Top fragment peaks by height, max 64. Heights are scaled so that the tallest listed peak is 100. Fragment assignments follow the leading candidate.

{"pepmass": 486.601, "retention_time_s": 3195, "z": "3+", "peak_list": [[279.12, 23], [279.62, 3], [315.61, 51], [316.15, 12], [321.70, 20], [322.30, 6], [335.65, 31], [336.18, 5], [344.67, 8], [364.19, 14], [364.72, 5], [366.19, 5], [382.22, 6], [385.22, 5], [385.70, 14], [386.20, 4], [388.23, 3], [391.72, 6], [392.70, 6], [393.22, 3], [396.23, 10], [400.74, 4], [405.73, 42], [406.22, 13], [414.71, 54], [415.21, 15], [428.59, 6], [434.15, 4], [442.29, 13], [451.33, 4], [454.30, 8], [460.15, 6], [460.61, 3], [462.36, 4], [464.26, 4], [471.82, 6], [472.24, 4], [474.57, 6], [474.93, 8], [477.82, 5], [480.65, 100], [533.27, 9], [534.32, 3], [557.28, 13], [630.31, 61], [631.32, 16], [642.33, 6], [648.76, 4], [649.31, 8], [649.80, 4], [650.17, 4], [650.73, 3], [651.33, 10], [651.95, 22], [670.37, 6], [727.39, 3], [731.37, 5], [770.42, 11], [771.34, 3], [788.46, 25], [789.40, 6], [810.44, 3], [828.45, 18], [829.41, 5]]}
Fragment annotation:
279.12  b2²⁺
315.61  y6²⁺
335.65  b3²⁺
364.19  b4²⁺
366.19  y7²⁺
385.70  y8-H2O²⁺
405.73  b5-H2O²⁺
414.71  b5²⁺
442.29  b1
451.33  y9²⁺
480.65  precursor-H2O³⁺
533.27  y5
534.32  y5 isotope
557.28  b2
630.31  y6
631.32  y6 isotope
670.37  b3
727.39  b4
731.37  y7
770.42  y8-H2O
788.46  y8
789.40  y8 isotope
810.44  b5-H2O
828.45  b5
829.41  b5 isotope
Putative peptide: [TMTpro]-HDIGTPGGMLR, 0.99
Mods: a TMTpro tag on the N-terminus
Backbone bonds with an ion: 6 of 10
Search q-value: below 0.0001

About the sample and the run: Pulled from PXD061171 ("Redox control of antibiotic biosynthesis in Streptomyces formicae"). The sample originates from Streptomyces formicae. Sample conditions: material: whole-cell biomass; medium: SFM agar; time: 5 days growth. enzyme=trypsin. Instrument: Orbitrap Eclipse; fragmentation: CID. Expect fragment mass errors of up to 0.5 m/z.